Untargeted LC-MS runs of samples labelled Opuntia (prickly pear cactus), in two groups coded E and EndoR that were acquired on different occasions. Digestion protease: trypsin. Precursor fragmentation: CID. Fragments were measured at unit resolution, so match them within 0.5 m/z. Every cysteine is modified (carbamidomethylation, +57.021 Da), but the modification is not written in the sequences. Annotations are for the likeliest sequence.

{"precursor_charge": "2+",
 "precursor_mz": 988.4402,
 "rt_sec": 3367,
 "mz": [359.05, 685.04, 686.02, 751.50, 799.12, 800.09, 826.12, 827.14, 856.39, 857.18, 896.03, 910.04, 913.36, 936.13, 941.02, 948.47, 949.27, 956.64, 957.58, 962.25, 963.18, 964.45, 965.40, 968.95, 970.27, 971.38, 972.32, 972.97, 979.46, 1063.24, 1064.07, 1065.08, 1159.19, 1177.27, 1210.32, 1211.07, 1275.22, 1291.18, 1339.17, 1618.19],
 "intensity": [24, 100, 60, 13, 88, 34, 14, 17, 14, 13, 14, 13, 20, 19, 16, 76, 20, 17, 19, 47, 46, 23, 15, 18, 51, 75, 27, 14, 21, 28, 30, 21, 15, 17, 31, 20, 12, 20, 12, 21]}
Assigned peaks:
- 359.05: y3
- 685.04: y6
- 799.12: y7
- 800.09: y7 isotope
- 962.25: y8
- 979.46: precursor-H2O++
- 1063.24: y9
- 1159.19: b10-H2O
- 1177.27: b10
- 1210.32: y10
Candidates:
#1 YGLDTSEFTYNPNDPSR [high]
Monoisotopic mass: 1974.8595 Da | Share of listed intensity explained: 35% | Neutral mass: 1974.866 Da